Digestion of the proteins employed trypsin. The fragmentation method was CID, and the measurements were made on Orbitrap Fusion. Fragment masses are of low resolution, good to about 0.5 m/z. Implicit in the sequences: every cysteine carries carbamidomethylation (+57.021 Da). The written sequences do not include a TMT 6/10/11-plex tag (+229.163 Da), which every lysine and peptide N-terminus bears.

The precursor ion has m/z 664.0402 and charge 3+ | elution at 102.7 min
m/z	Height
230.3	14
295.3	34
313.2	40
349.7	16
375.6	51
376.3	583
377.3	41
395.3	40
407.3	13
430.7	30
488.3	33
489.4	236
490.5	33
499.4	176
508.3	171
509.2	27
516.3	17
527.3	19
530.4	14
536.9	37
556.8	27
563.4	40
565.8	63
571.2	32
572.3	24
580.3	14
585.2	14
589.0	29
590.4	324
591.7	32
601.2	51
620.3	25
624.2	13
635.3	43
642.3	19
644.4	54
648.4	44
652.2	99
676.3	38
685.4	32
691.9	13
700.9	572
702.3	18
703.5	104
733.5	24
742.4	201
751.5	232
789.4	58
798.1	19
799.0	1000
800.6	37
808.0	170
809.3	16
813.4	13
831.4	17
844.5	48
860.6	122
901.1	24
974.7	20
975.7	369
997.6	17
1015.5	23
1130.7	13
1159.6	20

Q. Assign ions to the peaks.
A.
  799.0 b(13)-H2O²⁺
  376.3 y(1)
  700.9 b(11)²⁺
  975.7 b(7)
  590.4 y(3)
  489.4 y(2)
  751.5 b(12)²⁺
  742.4 b(12)-H2O²⁺
  499.4 b(3)-NH3 or y(7)-H2O²⁺
  508.3 y(7)²⁺
  808.0 b(13)²⁺
  860.6 b(6)
  703.5 y(4)
  565.8 y(8)²⁺
  789.4 b(5)
  644.4 b(10)²⁺
  635.3 b(10)-H2O²⁺
  377.3 y(1) isotope
  676.3 b(4)
  536.9 b(8)²⁺
  490.5 y(2) isotope
  685.4 y(4)-H2O
  1015.5 y(7)
  1159.6 b(9)
  1130.7 y(8)

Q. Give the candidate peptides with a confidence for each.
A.
  SQACIADPSQLTIK, 0.99

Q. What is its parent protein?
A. VWFA domain-containing protein (PAPYR_6482, A0ABQ8UMG1), residues 483 to 496.

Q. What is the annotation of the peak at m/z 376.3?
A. Assignment for m/z 376.3: y(1), i.e. the last residue (K), charge 1+.

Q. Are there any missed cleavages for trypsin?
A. Zero.

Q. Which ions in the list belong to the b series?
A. b4, b5, b6, b7, b8, b9, b10, b11, b12 and b13.